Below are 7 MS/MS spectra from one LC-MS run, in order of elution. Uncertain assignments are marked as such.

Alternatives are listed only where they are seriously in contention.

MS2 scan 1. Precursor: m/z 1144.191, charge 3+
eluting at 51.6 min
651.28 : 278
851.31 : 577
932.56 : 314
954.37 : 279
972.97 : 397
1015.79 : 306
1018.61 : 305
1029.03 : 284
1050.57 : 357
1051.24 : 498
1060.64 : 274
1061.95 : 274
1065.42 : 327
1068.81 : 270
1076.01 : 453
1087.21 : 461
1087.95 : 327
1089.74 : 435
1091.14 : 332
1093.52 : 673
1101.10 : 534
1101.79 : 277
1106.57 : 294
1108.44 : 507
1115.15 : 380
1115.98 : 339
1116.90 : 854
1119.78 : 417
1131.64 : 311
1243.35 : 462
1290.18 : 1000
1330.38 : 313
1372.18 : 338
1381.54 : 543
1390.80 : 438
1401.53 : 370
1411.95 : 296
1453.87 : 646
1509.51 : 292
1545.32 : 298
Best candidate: RQESEAFSQASATSYQ(deam)QQASQTYSLGASSSSR with an M+1 precursor - very low; alternatively RQESEAFSQASATSYQQ(deam)QASQTYSLGASSSSR with an M+1 precursor - very low
Assignments for the first candidate:
651.28 : 278 <y7>
851.31 : 577 <y9>
932.56 : 314 <n/a>
954.37 : 279 <n/a>
972.97 : 397 <n/a>
1015.79 : 306 <n/a>
1018.61 : 305 <y19²⁺>
1029.03 : 284 <n/a>
1050.57 : 357 <b19²⁺>
1051.24 : 498 <n/a>
1060.64 : 274 <y20-H2O²⁺>
1061.95 : 274 <n/a>
1065.42 : 327 <n/a>
1068.81 : 270 <n/a>
1076.01 : 453 <n/a>
1087.21 : 461 <n/a>
1087.95 : 327 <n/a>
1089.74 : 435 <n/a>
1091.14 : 332 <n/a>
1093.52 : 673 <n/a>
1101.10 : 534 <n/a>
1101.79 : 277 <n/a>
1106.57 : 294 <n/a>
1108.44 : 507 <n/a>
1115.15 : 380 <n/a>
1115.98 : 339 <n/a>
1116.90 : 854 <n/a>
1119.78 : 417 <n/a>
1131.64 : 311 <n/a>
1243.35 : 462 <y12>
1290.18 : 1000 <b23²⁺>
1330.38 : 313 <y13>
1372.18 : 338 <n/a>
1381.54 : 543 <n/a>
1390.80 : 438 <n/a>
1401.53 : 370 <y14>
1411.95 : 296 <n/a>
1453.87 : 646 <b27²⁺>
1509.51 : 292 <n/a>
1545.32 : 298 <n/a>

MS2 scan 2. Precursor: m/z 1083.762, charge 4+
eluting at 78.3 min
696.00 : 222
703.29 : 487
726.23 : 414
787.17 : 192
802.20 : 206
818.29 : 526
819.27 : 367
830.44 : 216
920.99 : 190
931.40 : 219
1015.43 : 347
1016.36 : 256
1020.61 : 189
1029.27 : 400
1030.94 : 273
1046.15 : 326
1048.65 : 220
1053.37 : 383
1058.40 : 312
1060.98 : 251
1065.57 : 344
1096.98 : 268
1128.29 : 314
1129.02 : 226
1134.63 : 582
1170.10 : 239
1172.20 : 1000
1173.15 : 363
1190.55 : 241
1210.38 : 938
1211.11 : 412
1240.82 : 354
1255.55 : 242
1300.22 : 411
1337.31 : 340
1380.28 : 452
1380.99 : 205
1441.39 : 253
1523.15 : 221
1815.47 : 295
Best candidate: MDDKNVVPIC(cam)QPSAGVHIVMPGYYSPENMGLLDPATSDGR with an M+1 precursor - moderate
Assignments:
696.00 : 222 <n/a>
703.29 : 487 <y7 or b6>
726.23 : 414 <n/a>
787.17 : 192 <n/a>
802.20 : 206 <b7>
818.29 : 526 <y8>
819.27 : 367 <n/a>
830.44 : 216 <y16²⁺>
920.99 : 190 <n/a>
931.40 : 219 <y9>
1015.43 : 347 <n/a>
1016.36 : 256 <n/a>
1020.61 : 189 <n/a>
1029.27 : 400 <n/a>
1030.94 : 273 <b19²⁺>
1046.15 : 326 <n/a>
1048.65 : 220 <n/a>
1053.37 : 383 <n/a>
1058.40 : 312 <n/a>
1060.98 : 251 <n/a>
1065.57 : 344 <n/a>
1096.98 : 268 <b20²⁺>
1128.29 : 314 <n/a>
1129.02 : 226 <n/a>
1134.63 : 582 <n/a>
1170.10 : 239 <n/a>
1172.20 : 1000 <b32³⁺>
1173.15 : 363 <n/a>
1190.55 : 241 <n/a>
1210.38 : 938 <y34³⁺ or b33³⁺>
1211.11 : 412 <n/a>
1240.82 : 354 <n/a>
1255.55 : 242 <b23²⁺>
1300.22 : 411 <b36³⁺>
1337.31 : 340 <n/a>
1380.28 : 452 <b25²⁺>
1380.99 : 205 <n/a>
1441.39 : 253 <n/a>
1523.15 : 221 <n/a>
1815.47 : 295 <n/a>

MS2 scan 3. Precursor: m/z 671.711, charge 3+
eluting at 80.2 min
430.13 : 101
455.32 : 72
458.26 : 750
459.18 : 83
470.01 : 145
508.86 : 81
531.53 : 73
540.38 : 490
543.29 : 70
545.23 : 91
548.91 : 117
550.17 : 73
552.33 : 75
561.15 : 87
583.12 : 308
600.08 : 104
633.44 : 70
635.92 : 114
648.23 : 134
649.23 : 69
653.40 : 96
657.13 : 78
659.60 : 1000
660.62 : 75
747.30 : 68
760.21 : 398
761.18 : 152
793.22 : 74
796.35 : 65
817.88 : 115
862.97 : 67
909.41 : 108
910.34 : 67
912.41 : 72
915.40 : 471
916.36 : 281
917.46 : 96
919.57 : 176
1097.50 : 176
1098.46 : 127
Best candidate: LVIGQN(deam)GILSTPAVSC(cam)IIR with an M+1 precursor - low
Assignments:
430.13 : 101 <n/a>
455.32 : 72 <b9²⁺>
458.26 : 750 <y8²⁺>
459.18 : 83 <n/a>
470.01 : 145 <n/a>
508.86 : 81 <y9²⁺>
531.53 : 73 <n/a>
540.38 : 490 <b11-H2O²⁺>
543.29 : 70 <n/a>
545.23 : 91 <n/a>
548.91 : 117 <n/a>
550.17 : 73 <n/a>
552.33 : 75 <y10²⁺>
561.15 : 87 <y4>
583.12 : 308 <n/a>
600.08 : 104 <n/a>
633.44 : 70 <b13²⁺>
635.92 : 114 <n/a>
648.23 : 134 <y5>
649.23 : 69 <y5 13C>
653.40 : 96 <n/a>
657.13 : 78 <n/a>
659.60 : 1000 <n/a>
660.62 : 75 <n/a>
747.30 : 68 <y6>
760.21 : 398 <n/a>
761.18 : 152 <n/a>
793.22 : 74 <n/a>
796.35 : 65 <b8>
817.88 : 115 <n/a>
862.97 : 67 <b17²⁺>
909.41 : 108 <b9>
910.34 : 67 <b9 13C>
912.41 : 72 <n/a>
915.40 : 471 <y8>
916.36 : 281 <y8 13C>
917.46 : 96 <n/a>
919.57 : 176 <b18²⁺>
1097.50 : 176 <b11>
1098.46 : 127 <b11 13C>

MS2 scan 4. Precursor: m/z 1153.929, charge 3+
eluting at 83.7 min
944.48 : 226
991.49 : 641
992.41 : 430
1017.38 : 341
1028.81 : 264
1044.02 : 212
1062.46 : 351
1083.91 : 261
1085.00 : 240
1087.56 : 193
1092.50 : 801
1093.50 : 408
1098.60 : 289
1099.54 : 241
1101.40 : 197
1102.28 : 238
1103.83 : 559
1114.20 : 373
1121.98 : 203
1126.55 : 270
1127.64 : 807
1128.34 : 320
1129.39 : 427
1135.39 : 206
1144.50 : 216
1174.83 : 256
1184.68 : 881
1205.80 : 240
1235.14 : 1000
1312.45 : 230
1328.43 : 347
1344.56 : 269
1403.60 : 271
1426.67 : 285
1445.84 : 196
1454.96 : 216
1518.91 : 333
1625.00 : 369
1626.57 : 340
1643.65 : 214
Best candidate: IN(deam)SQRPFNAEPPPELLTEGYITPNPIFFTR - very low; alternatively INSQRPFN(deam)AEPPPELLTEGYITPNPIFFTR - very low; alternatively INSQ(deam)RPFNAEPPPELLTEGYITPNPIFFTR - very low
Assignments for the first candidate:
944.48 : 226 <b17-H2O²⁺>
991.49 : 641 <y8>
992.41 : 430 <y8 13C>
1017.38 : 341 <n/a>
1028.81 : 264 <n/a>
1044.02 : 212 <n/a>
1062.46 : 351 <n/a>
1083.91 : 261 <n/a>
1085.00 : 240 <n/a>
1087.56 : 193 <n/a>
1092.50 : 801 <y9>
1093.50 : 408 <y9 13C>
1098.60 : 289 <n/a>
1099.54 : 241 <n/a>
1101.40 : 197 <n/a>
1102.28 : 238 <n/a>
1103.83 : 559 <n/a>
1114.20 : 373 <n/a>
1121.98 : 203 <n/a>
1126.55 : 270 <n/a>
1127.64 : 807 <n/a>
1128.34 : 320 <b20²⁺>
1129.39 : 427 <n/a>
1135.39 : 206 <n/a>
1144.50 : 216 <n/a>
1174.83 : 256 <n/a>
1184.68 : 881 <b21²⁺>
1205.80 : 240 <y10>
1235.14 : 1000 <b22²⁺>
1312.45 : 230 <n/a>
1328.43 : 347 <n/a>
1344.56 : 269 <n/a>
1403.60 : 271 <n/a>
1426.67 : 285 <n/a>
1445.84 : 196 <b26²⁺>
1454.96 : 216 <n/a>
1518.91 : 333 <n/a>
1625.00 : 369 <n/a>
1626.57 : 340 <n/a>
1643.65 : 214 <b29²⁺>

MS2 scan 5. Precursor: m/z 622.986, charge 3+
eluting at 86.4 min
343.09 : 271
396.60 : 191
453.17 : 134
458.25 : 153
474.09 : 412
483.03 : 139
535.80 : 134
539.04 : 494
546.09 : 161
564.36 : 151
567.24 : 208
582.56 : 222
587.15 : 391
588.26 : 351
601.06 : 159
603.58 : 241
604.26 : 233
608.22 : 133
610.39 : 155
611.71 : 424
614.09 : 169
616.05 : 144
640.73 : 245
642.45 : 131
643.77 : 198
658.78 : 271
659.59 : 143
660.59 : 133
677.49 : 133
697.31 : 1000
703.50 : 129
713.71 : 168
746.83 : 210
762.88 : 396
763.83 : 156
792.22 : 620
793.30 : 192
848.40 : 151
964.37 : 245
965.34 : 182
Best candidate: VN(deam)GSEQTVVAFFIMPAR - moderate; alternatively VNGSEQ(deam)TVVAFFIMPAR - very low
Assignments for the first candidate:
343.09 : 271 <y3>
396.60 : 191 <n/a>
453.17 : 134 <n/a>
458.25 : 153 <b9²⁺>
474.09 : 412 <y4>
483.03 : 139 <n/a>
535.80 : 134 <n/a>
539.04 : 494 <n/a>
546.09 : 161 <n/a>
564.36 : 151 <n/a>
567.24 : 208 <n/a>
582.56 : 222 <n/a>
587.15 : 391 <y5>
588.26 : 351 <n/a>
601.06 : 159 <n/a>
603.58 : 241 <n/a>
604.26 : 233 <n/a>
608.22 : 133 <n/a>
610.39 : 155 <n/a>
611.71 : 424 <n/a>
614.09 : 169 <n/a>
616.05 : 144 <b6>
640.73 : 245 <b12²⁺>
642.45 : 131 <n/a>
643.77 : 198 <n/a>
658.78 : 271 <n/a>
659.59 : 143 <n/a>
660.59 : 133 <n/a>
677.49 : 133 <n/a>
697.31 : 1000 <b13²⁺>
703.50 : 129 <n/a>
713.71 : 168 <n/a>
746.83 : 210 <n/a>
762.88 : 396 <b14²⁺>
763.83 : 156 <n/a>
792.22 : 620 <n/a>
793.30 : 192 <n/a>
848.40 : 151 <n/a>
964.37 : 245 <n/a>
965.34 : 182 <n/a>

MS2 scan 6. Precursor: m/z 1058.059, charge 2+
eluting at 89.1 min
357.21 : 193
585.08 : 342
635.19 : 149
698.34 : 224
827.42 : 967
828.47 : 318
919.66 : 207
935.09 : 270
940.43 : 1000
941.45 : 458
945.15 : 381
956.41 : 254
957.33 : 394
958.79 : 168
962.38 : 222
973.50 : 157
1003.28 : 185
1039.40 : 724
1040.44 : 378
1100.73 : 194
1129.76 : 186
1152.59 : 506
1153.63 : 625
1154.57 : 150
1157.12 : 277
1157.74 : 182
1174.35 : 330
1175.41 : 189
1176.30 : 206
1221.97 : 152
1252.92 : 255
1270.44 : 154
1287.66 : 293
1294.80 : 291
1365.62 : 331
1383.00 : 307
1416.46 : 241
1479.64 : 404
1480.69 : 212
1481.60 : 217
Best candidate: SDFN(deam)GLNNVLVIELGGNPLK with an M+1 precursor - high
Chemical formula: C94H152N24O31
Assignments:
357.21 : 193 <y3>
585.08 : 342 <y6>
635.19 : 149 <b6>
698.34 : 224 <y7>
827.42 : 967 <y8>
828.47 : 318 <y8 13C>
919.66 : 207 <n/a>
935.09 : 270 <n/a>
940.43 : 1000 <y9>
941.45 : 458 <y9 13C>
945.15 : 381 <b9-NH3>
956.41 : 254 <y18²⁺>
957.33 : 394 <n/a>
958.79 : 168 <n/a>
962.38 : 222 <b9>
973.50 : 157 <n/a>
1003.28 : 185 <n/a>
1039.40 : 724 <y10>
1040.44 : 378 <y10 13C>
1100.73 : 194 <n/a>
1129.76 : 186 <n/a>
1152.59 : 506 <y11>
1153.63 : 625 <n/a>
1154.57 : 150 <n/a>
1157.12 : 277 <n/a>
1157.74 : 182 <n/a>
1174.35 : 330 <b11>
1175.41 : 189 <b11 13C>
1176.30 : 206 <n/a>
1221.97 : 152 <n/a>
1252.92 : 255 <n/a>
1270.44 : 154 <b12-NH3>
1287.66 : 293 <b12>
1294.80 : 291 <n/a>
1365.62 : 331 <y13>
1383.00 : 307 <n/a>
1416.46 : 241 <b13>
1479.64 : 404 <y14>
1480.69 : 212 <y14 13C>
1481.60 : 217 <n/a>

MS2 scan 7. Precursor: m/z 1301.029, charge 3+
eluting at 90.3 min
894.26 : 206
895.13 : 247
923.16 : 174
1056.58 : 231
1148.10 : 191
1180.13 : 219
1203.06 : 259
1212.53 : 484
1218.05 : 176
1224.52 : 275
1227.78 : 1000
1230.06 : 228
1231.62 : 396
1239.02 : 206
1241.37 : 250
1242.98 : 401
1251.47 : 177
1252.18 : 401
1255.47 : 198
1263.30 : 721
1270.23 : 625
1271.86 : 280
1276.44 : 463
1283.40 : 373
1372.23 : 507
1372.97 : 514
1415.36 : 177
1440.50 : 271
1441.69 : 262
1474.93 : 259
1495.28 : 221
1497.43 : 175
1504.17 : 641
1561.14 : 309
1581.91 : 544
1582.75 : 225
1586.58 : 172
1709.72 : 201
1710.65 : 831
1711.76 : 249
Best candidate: no peptide assigned

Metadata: Proteins were subjected to digestion with trypsin. Fragmentation was done with CID. Fragment m/z values are accurate only to about 0.5.